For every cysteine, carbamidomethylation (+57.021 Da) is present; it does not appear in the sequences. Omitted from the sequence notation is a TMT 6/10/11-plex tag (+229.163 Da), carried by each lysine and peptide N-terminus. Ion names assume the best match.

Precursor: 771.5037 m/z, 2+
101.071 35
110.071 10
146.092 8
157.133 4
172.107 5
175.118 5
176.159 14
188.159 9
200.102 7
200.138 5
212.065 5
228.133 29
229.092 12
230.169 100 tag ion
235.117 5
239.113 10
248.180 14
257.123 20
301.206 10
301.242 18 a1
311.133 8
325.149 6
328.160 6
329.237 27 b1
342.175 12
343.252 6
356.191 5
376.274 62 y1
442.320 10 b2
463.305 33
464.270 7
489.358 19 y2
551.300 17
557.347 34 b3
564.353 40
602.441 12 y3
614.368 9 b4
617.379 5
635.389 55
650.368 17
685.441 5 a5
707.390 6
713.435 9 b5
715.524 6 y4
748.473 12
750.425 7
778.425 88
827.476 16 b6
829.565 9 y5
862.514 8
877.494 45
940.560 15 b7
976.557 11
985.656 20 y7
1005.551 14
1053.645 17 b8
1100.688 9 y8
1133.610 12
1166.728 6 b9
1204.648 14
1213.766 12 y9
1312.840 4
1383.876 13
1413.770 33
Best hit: VIDGVNLLIK - 99%
Modified residues: only the fixed ones; Calculated monoisotopic mass: 1540.9958 Da; Bonds covered: 9 of 9; Protein match: Creatine kinase (NEMVEDRAFT_v1g106603, A7S6L6); Species: Nematostella vectensis; Residues the ladder does not order: none

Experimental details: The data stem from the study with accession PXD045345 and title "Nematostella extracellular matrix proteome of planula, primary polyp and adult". Taxonomy: Nematostella vectensis. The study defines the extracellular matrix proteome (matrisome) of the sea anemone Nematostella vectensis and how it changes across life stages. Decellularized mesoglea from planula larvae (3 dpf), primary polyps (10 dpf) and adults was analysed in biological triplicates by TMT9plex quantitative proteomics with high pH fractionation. The sample: material: decellularized mesoglea (extracellular matrix). Digestion protease: trypsin. Mass spectrometer: Q Exactive.